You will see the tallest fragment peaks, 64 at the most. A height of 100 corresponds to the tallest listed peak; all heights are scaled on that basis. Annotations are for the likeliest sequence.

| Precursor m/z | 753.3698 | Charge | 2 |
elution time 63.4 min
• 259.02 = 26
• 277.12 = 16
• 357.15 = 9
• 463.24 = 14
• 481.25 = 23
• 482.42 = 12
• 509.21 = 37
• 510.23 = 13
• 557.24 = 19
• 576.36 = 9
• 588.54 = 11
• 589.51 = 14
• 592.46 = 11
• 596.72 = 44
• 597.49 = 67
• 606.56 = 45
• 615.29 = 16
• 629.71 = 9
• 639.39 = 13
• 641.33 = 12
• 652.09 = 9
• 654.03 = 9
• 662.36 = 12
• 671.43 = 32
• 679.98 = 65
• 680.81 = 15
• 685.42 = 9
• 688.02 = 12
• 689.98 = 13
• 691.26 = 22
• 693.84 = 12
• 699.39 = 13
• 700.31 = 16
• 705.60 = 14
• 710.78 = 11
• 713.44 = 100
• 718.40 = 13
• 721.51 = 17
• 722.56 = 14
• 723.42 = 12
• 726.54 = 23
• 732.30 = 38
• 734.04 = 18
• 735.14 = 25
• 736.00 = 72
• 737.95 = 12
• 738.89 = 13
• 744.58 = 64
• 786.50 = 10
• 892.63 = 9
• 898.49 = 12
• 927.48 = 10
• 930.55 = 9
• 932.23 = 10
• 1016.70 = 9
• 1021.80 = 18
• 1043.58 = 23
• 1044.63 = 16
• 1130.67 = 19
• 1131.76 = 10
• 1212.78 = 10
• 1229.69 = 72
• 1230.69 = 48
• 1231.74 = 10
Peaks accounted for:
1229.69  b_12
679.98  b_13 2+
744.58  p-H2O 2+
1230.69  b_12 iso1
671.43  a_6
1043.58  b_10
1130.67  b_11
277.12  y_2
1044.63  b_10 iso1
463.24  y_4
699.39  b_6
786.50  b_7
1131.76  b_11 iso1
930.55  b_9
576.36  y_5
357.15  b_3
Best candidate: KLDLDNSGSLSVEE
Confidence in the match: 99%
Calculated mass: 1504.7257 Da; Bond coverage: 8 of 13; From protein: Calcineurin subunit B type 1 (PPP3R1, P63098); Organism: Homo sapiens; Order not fixed by the main ion series: K1-D3, L4-N6, G8-S9

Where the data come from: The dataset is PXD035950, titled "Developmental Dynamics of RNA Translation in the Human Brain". The sample was sourced from Homo sapiens. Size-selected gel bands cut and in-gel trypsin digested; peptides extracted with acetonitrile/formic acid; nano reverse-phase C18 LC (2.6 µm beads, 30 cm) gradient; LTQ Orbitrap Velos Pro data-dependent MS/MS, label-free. The proteins had been digested by trypsin. The measurements used LTQ Orbitrap Velos as the mass spectrometer and CID for fragmentation. Fragments were measured at unit resolution, so match them within 0.5 m/z.